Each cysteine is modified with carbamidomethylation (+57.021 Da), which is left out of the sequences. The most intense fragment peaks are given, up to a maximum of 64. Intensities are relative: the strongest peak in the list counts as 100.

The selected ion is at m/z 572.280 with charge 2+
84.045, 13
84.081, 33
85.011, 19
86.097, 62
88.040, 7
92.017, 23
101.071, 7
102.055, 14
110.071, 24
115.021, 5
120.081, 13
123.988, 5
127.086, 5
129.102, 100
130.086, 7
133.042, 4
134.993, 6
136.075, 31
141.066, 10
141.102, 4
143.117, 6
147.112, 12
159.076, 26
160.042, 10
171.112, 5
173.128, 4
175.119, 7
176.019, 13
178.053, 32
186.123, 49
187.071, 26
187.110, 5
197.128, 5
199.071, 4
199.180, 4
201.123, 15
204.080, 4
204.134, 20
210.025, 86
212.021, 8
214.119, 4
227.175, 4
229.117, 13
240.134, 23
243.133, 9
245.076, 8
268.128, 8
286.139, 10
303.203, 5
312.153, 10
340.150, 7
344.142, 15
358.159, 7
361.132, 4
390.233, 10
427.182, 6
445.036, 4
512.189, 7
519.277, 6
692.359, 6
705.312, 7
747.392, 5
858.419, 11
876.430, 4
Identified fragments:
y1	147.112
y2	204.134
y3	303.203
y4	390.233
y5	519.277
y7	747.392
y8	858.419
b2	187.071
b3	286.139
y1-H2O	129.102
y1-NH3	130.086
y2-H2O	186.123
y2-NH3	187.110
b3-H2O	268.128
a1	88.040
a2	159.076
internal-E(-h2o)DL	340.150
internal-DLE	358.159
Imm-E-H2O	84.045
Imm-K-NH3	84.081
Imm-L/I	86.097
Imm-E	102.055
Suggested sequence: DAVE(-h2o)DLESVGK
Chance of being right: 60%
Also possible: DAVED(-h2o)LESVGK, 10%; D(-h2o)AVEDLESVGK, 10%
The peaks do not settle the modification site.
Precursor neutral mass: 1142.545 Da

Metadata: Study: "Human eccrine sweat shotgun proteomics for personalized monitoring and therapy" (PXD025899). Sample species: Homo sapiens. The sample: material: eccrine sweat; clinical group: healthy. Peptides were generated by digestion with trypsin. Mass spectrometer: Q Exactive Plus. Note that fragments of known charge are reported as if singly charged.